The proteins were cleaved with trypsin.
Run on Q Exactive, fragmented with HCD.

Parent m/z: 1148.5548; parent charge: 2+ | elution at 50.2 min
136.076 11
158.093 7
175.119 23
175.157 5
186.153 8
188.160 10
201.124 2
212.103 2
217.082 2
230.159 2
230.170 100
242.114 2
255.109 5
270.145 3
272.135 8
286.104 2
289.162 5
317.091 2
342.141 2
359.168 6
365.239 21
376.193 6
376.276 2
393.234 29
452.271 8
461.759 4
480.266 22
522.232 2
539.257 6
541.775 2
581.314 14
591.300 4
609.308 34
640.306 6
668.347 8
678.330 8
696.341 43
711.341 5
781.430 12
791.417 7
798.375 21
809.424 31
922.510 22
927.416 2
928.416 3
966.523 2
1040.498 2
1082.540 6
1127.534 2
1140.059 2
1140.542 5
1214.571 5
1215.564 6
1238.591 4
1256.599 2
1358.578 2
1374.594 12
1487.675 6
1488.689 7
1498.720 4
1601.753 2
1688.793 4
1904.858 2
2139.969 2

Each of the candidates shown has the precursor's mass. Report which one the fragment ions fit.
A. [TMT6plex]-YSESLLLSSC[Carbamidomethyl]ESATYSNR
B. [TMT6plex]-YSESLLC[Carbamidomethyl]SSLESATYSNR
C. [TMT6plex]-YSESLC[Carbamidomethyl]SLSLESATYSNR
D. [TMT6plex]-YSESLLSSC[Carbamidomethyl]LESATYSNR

Choice B ([TMT6plex]-YSESLLC[Carbamidomethyl]SSLESATYSNR). How many b and y ions match? 17 for A, 22 for B, 18 for C and 19 for D.

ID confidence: 0.99
Identified fragments:
136.076: Y immonium
158.093: y1-NH3+
175.119: y1+
201.124: int SL
217.082: int SE
230.170: cleaved tag
272.135: y2-NH3+
289.162: y2+
359.168: y3-NH3+
365.239: a1+
376.193: y3+
393.234: b1+
452.271: a2+
480.266: b2+
522.232: y4-NH3+
539.257: y4+
581.314: a3+
591.300: b3-H2O+
609.308: b3+
640.306: y5+
668.347: a4+
678.330: b4-H2O+
696.341: b4+
711.341: y6+
781.430: a5+
791.417: b5-H2O+
798.375: y7+
809.424: b5+
922.510: b6+
927.416: y8+
1040.498: y9+
1082.540: b7+
1127.534: y10+
1214.571: y11+
1215.564: y11+ isotope
1238.591: b9-H2O+
1256.599: b9+
1374.594: y12+
1487.675: y13+
1488.689: y13+ isotope
1498.720: b11+